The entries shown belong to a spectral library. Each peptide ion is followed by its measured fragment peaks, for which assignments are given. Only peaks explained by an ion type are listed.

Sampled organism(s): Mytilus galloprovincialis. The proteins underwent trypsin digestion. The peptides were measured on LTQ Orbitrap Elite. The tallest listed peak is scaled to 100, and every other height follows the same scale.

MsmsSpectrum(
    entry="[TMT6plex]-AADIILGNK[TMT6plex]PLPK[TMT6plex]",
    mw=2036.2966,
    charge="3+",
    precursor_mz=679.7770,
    mzs=[230.172, 273.214, 301.209, 372.247, 376.278, 473.331, 487.274, 529.329, 586.415, 600.359, 683.469, 713.444, 826.531, 883.547, 997.594, 1354.852],
    intensities=[100.0, 8.7, 11.3, 5.0, 16.2, 67.4, 53.5, 5.0, 4.8, 30.6, 28.6, 25.5, 13.6, 4.7, 9.7, 10.7],
    label=["tag ion", "a1", "b1", "b2", "y1", "y2", "b3", "int(GNK[TMT6plex])", "y3", "b4", "y4", "b5", "b6", "b7", "b8", "b9"]
)
Match probability: 0.99

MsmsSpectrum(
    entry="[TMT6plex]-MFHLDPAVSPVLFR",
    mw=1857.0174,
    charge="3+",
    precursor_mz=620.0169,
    mzs=[110.071, 120.081, 141.103, 169.098, 169.134, 175.120, 185.094, 197.130, 230.171, 284.162, 305.163, 310.215, 323.175, 333.218, 355.201, 361.213, 418.250, 435.274, 437.232, 480.287, 508.281, 617.345, 631.395, 645.342, 718.428, 817.497, 873.449, 888.535, 985.589],
    intensities=[81.2, 8.6, 13.8, 16.7, 8.3, 17.5, 5.8, 12.3, 25.6, 10.4, 6.6, 6.9, 5.3, 9.3, 6.7, 38.5, 5.8, 8.9, 17.4, 17.1, 100.0, 18.6, 17.6, 34.5, 29.8, 21.2, 13.6, 15.8, 48.8],
    label=["imm H", "imm F", "int(PA-28)", "int(PA)", "int(PV-28)", "y1", "int(SP)", "int(PV)", "tag ion", "int(VSP)", "y2-17", "int(PVL)", "b3^2", "a1", "int(PAVS)", "b1", "y3-17", "y3", "b5^2", "a2", "b2", "a3", "y5", "b3", "y6", "y7", "b5", "y8", "y9"]
)
Match probability: 0.99